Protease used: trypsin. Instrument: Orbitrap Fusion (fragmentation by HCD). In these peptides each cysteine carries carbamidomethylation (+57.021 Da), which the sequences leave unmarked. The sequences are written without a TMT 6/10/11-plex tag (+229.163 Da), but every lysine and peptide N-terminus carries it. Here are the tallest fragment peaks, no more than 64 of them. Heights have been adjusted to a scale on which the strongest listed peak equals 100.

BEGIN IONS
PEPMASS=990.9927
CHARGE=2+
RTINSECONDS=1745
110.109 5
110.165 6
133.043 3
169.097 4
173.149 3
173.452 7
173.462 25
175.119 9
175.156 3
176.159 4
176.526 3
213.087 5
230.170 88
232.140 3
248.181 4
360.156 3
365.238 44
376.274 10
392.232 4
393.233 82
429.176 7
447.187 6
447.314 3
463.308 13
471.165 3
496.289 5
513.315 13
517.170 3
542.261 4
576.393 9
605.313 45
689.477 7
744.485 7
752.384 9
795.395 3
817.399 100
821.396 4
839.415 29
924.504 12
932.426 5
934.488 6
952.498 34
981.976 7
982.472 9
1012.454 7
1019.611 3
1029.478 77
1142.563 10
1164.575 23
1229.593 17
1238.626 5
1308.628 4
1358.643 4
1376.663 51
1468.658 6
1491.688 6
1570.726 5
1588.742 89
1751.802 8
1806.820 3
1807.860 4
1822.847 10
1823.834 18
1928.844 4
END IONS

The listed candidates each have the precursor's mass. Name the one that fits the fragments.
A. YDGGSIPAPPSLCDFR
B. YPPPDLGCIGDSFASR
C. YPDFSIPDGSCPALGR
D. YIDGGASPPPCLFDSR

Answer: C

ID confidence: 99%
What each peak is:
  133.043 immonium C(cam)
  169.097 int. PA
  175.119 y1
  213.087 int. PD
  230.170 intact tag
  232.140 y2
  360.156 int. PDF
  365.238 a1
  393.233 b1
  447.187 int. PDFS
  496.289 y5-17
  513.315 y5
  517.170 int. PDGSC
  605.313 b3
  752.384 b4
  817.399 y8
  821.396 b5-18
  839.415 b5
  924.504 a6
  932.426 y9
  934.488 b6-18
  952.498 b6
  981.976 precursor-18(2+)
  982.472 precursor-17(2+)
  1012.454 y10-17
  1029.478 y10
  1142.563 y11
  1164.575 b8
  1229.593 y12
  1308.628 b10
  1358.643 y13-18
  1376.663 y13
  1468.658 b11
  1491.688 y14
  1570.726 y15-18
  1588.742 y15